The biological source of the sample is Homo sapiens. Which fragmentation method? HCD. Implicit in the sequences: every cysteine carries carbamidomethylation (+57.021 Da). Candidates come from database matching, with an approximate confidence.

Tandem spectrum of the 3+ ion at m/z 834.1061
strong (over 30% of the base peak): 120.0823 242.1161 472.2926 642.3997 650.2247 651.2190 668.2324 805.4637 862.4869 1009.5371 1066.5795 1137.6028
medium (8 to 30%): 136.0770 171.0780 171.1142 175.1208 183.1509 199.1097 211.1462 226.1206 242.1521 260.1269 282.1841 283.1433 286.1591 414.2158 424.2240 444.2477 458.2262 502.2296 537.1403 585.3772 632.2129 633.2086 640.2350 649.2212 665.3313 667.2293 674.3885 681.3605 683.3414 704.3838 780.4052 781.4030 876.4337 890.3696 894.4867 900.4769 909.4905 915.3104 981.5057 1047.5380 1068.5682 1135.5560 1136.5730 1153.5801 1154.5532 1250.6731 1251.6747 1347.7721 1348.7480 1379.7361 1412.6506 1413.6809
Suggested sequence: STAPTPQPGTGGTPLAGFGYGLPISR (confidence 99%)
Calculated monoisotopic mass: 2499.2758 Da | Precursor mass error: +8.3 ppm | Cleavages seen: 10 of 25 | From protein: [Pyruvate dehydrogenase (acetyl-transferring)] kinase isozyme 2, mitochondrial (PDK2, Q15119) | Location: 309-334 | Measured neutral mass: 2499.296 Da | Residues the ladder does not order: S1-A3, P4-T5, P6-Q7, P8-A16, G17-F18, P23-S25
Peaks accounted for: 120.0823 [F immonium]; 136.0770 [Y immonium]; 171.0780 [b2-H2O]; 171.1142 [internal GL]; 175.1208 [y1]; 183.1509 [internal PL-CO]; 199.1097 [internal PT]; 211.1462 [internal PL]; 226.1206 [internal PQ]; 242.1161 [b3-H2O]; 242.1521 [internal LAG]; 260.1269 [b3]; 282.1841 [internal PLA]; 283.1433 [internal QPG]; 424.2240 [internal PTPQ]; 458.2262 [b5]; 472.2926 [y4]; 585.3772 [y5]; 642.3997 [y6]; 665.3313 [b7-H2O]; 683.3414 [b7]; 805.4637 [y7]; 862.4869 [y8]; 900.4769 [y19-H2O++]; 909.4905 [y19++]; 1066.5795 [y10]; 1135.5560 [b13-H2O]